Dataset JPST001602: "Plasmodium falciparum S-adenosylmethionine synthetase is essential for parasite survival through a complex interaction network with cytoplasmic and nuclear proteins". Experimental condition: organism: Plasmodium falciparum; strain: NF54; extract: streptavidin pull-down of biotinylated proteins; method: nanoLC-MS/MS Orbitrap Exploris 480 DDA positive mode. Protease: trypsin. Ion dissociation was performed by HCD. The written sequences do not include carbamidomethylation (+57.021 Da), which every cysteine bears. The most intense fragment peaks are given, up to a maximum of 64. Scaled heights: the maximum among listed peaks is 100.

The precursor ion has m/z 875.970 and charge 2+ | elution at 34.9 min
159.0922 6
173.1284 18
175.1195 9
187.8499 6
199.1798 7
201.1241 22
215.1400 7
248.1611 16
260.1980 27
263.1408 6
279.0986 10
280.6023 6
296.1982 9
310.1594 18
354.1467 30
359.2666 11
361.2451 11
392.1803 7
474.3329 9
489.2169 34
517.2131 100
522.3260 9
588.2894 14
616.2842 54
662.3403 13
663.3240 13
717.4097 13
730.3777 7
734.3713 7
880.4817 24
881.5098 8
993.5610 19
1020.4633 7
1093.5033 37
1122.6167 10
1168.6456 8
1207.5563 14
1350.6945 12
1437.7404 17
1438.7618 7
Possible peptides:
  ISLSNNELYNEILTK | 99%
Modified residues: none; Molecular formula: C77H127N19O27; Share of listed intensity explained: 27%; Bonds covered: 10 of 14; Measured neutral mass: 1749.925 Da; Residues the ladder does not order: I1-S2, N10-E11, T14-K15
Ion assignments:
- 248.1611: y2
- 361.2451: y3
- 474.3329: y4
- 717.4097: y6
- 880.4817: y7
- 993.5610: y8
- 1122.6167: y9
- 1350.6945: y11
- 1437.7404: y12
- 201.1241: b2
- 296.1982: b3-H2O
- 173.1284: a2